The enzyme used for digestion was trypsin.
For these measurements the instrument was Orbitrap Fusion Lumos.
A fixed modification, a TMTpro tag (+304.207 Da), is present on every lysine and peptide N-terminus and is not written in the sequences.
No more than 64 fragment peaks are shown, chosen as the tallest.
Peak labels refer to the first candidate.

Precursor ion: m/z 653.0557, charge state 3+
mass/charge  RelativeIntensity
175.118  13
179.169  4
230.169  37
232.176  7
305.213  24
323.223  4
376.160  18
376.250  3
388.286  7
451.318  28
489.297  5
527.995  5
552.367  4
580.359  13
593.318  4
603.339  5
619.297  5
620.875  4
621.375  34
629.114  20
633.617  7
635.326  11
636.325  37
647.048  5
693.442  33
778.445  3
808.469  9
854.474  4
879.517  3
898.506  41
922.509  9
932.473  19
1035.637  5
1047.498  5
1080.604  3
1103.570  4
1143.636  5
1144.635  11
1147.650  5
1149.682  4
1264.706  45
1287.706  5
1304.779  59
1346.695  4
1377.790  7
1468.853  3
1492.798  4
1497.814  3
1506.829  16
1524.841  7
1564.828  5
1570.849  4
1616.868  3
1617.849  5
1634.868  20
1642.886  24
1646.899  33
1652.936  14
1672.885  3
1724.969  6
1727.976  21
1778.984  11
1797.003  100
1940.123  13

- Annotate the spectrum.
  305.21: tag ion, 451.32: y1, 489.30: b2, 580.36: y2, 603.34: b3, 647.05: precursor-18^3+, 693.44: y3, 778.45: y8^2+, 808.47: y4, 922.51: y5, 1035.64: b4, 1149.68: b5, 1264.71: b6, 1377.79: b7, 1468.85: y7, 1506.83: b8

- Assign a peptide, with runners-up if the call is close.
  * PSNKNDLEK	firm, 99%